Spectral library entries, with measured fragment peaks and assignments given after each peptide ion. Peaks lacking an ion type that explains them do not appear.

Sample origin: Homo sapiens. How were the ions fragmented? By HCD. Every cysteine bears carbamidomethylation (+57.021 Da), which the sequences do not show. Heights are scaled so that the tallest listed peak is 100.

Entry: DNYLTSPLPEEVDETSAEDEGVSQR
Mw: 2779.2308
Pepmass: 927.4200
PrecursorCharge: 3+
mz: [136.076, 175.119, 211.144, 227.103, 230.077, 231.098, 245.077, 303.176, 356.145, 365.145, 390.209, 393.140, 455.215, 489.277, 506.224, 546.298, 570.239, 579.276, 589.259, 590.251, 607.273, 665.349, 675.341, 694.302, 699.280, 790.369, 886.437, 887.407, 901.403, 904.438, 919.411, 921.405, 929.899, 938.905, 990.448, 1043.976, 1077.478, 1087.480, 1178.526, 1289.568, 1307.572, 1422.599, 1521.663]
intensity: [22, 22, 7, 19, 90, 7, 10, 11, 35, 16, 100, 86, 22, 8, 30, 56, 27, 8, 10, 10, 24, 9, 48, 11, 14, 58, 12, 9, 9, 9, 82, 11, 19, 73, 65, 17, 58, 18, 37, 7, 13, 28, 10]
ion: ["Y immonium", "y1", "PL internal", "PE internal", "b2", "ET internal", "DE internal", "y2", "PEE internal", "a3", "y3", "b3", "PEEV internal", "y4", "b4", "y5", "PEEVD internal", "a5", "b5-H2O", "b5-NH3", "b5", "PLPEEV internal", "y6", "b6", "PEEVDE internal", "y7", "b8-H2O", "b8-NH3", "y8-H2O", "b8", "y8", "prec-H2O(3+)", "y17-H2O(2+)", "y17(2+)", "y9", "y19(2+)", "y10", "y20(2+)", "y11", "y12-H2O", "y12", "y13", "y14"]
Reliability: secure, 99%